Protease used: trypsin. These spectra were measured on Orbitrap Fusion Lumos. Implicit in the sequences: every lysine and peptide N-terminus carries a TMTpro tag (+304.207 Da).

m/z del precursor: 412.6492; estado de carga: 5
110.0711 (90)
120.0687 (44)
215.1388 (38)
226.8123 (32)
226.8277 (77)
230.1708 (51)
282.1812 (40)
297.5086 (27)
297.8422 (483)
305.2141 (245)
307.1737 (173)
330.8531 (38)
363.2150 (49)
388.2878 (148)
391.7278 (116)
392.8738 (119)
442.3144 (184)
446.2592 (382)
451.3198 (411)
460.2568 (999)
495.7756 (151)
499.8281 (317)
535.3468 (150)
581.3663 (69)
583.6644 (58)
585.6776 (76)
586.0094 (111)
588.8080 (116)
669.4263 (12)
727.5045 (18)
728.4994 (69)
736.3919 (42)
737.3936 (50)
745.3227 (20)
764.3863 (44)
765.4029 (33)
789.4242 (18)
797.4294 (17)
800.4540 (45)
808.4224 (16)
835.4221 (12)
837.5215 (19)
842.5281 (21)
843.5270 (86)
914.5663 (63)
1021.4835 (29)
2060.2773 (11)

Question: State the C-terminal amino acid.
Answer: Lysine, i.e. K.

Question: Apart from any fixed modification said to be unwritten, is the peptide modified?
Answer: No reportable modification.

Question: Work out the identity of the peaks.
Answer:
- y1, 451.3198
- y2^2, 442.3144
- y3^2, 499.8281
- y4^2, 535.3468
- b3^2, 363.2150
- b4^2, 391.7278
- b5^2, 460.2568
- b5^3, 307.1737
- b6^2, 495.7756
- b6^3, 330.8531
- b8^2, 588.8080
- b8^3, 392.8738
- H immonium, 110.0711
- intact tag, 305.2141

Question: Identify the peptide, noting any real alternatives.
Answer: TYRGHAADKK
Chance of being right: 99%

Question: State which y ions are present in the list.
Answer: y1, y2, y3 and y4.